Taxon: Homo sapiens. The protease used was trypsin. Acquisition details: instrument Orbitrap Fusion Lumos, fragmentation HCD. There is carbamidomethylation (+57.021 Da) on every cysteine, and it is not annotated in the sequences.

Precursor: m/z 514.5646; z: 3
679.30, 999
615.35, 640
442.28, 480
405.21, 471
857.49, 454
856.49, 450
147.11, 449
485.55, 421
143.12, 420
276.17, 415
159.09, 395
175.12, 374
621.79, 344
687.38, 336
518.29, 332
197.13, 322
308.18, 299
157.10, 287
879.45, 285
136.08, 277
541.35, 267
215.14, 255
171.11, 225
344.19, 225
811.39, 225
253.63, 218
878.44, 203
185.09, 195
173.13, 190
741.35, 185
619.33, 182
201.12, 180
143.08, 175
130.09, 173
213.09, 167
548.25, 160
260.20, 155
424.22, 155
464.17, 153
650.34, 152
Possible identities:
* SPDFTNENPLETR and a sodium ion in place of a proton (+21.982 Da), position not fixed by the fragments (0.65)
* SPDCTHDNPLETR (0.25)
Another sequence also explains some of the peaks.
What each peak is for the first candidate: a2 157.10, y1 175.12, b2 185.09, y2 276.17, y5 2+ 308.18, y3 405.21, y12 3+ 485.55, y4 518.29, y9 2+ 548.25, y5 615.35, y10 2+ 621.79, y11 2+ 679.30